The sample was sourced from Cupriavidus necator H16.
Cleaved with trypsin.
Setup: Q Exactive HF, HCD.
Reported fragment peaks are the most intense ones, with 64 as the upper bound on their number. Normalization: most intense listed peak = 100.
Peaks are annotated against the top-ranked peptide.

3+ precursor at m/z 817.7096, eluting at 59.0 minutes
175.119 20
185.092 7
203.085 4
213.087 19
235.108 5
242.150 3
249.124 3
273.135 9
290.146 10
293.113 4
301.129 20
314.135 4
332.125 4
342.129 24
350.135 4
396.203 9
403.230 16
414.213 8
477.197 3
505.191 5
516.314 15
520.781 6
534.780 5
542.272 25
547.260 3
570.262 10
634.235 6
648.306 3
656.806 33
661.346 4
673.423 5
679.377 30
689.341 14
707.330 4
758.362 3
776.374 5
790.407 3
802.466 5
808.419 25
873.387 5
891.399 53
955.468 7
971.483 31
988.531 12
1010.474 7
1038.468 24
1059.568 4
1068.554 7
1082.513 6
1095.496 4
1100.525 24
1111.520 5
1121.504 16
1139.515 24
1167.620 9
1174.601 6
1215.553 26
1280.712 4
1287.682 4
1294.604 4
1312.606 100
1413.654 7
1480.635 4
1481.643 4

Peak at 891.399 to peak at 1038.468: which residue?
It works out to 147.069, which fits phenylalanine (F) (residue mass 147.068).

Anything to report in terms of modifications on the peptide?
No, there is none to report.

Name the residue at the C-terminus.
Arginine, written R.

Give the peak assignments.
175.119 → y1 +R
290.146 → y2 +D
403.230 → y3 +L
516.314 → y4 +L
679.377 → y5 +Y
808.419 → y6 +E
971.483 → y7 +Y
1100.525 → y8 +E
1215.553 → y9 +D
1312.606 → y10 +P
656.806 → y10²⁺
1413.654 → y11 +T
707.330 → y11²⁺
301.129 → b2 +HY
414.213 → b3 +L
542.272 → b4 +Q
689.341 → b5 +F
776.374 → b6 +S
891.399 → b7 +D
1038.468 → b8 +F
1139.515 → b9 +T
570.262 → b9²⁺
1480.635 → b12 +PDE
790.407 → y6-H2O
1082.513 → y8-H2O
1294.604 → y10-H2O
396.203 → b3-H2O
758.362 → b6-H2O
873.387 → b7-H2O
1121.504 → b9-H2O
273.135 → a2
661.346 → a5
1010.474 → a8
1111.520 → a9
185.092 → int(PD-CO)
213.087 → int(PD)
235.108 → int(FS)
242.150 → int(LQ)
249.124 → int(FT)
293.113 → int(EY)
314.135 → int(TPD)
332.125 → int(FSD-H2O)
342.129 → int(PDE)
350.135 → int(FSD)
505.191 → int(PDEY)
634.235 → int(PDEYE)
1481.643 → b12+i

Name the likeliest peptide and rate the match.
HYLQFSDFTPDEYEYLLDR
Certainty: high